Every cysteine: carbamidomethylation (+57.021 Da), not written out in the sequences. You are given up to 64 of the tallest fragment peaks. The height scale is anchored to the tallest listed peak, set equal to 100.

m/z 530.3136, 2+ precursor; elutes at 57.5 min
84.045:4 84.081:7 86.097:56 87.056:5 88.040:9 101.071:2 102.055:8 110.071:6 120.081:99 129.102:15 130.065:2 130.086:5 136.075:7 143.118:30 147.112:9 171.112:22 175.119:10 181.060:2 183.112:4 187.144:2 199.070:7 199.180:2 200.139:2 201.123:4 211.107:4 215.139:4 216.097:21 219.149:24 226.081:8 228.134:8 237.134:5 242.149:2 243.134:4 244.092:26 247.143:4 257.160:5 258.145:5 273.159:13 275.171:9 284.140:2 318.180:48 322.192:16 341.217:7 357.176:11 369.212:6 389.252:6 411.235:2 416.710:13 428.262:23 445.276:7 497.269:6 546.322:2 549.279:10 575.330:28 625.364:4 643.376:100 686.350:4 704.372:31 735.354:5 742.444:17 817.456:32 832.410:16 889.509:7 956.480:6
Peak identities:
Q-NH3 immonium 84.045
K-NH3 immonium 84.081
L/I immonium 86.097
Q immonium 101.071
F immonium 120.081
y1-H2O+ 129.102
y1-NH3+ 130.086
a2+ 143.118
y1+ 147.112
b2+ 171.112
int(FV-CO) 219.149
int(IQ) 242.149
int(FV) 247.143
y2-H2O+ 257.160
y2-NH3+ 258.145
y2+ 275.171
b3+ 318.180
y6++ 322.192
int(PTGI) 369.212
y4+ 445.276
int(PTGIQ) 497.269
y5+ 546.322
y6-H2O+ 625.364
y6+ 643.376
y7+ 742.444
y8+ 889.509
Putative peptide: GLFVPTGIQK
How sure: 0.99
Modified residues: none
Formula: C50H82N12O13
Calculated monoisotopic mass: 1058.6124 Da
Explained intensity: 59%
Protein match: Fatty acid synthase (A0A7M7H896)
Position in protein: 1067-1076
Measured neutral mass: 1058.613 Da
Residues the ladder does not order: G1-L2, G7-I8

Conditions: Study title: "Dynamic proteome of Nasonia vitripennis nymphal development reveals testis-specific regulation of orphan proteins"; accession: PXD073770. Species sampled: Nasonia vitripennis. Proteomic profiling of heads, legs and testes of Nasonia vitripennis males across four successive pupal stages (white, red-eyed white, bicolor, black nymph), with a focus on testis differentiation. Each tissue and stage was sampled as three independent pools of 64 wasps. Digestion was done with trypsin. Instrument used: Q Exactive HF.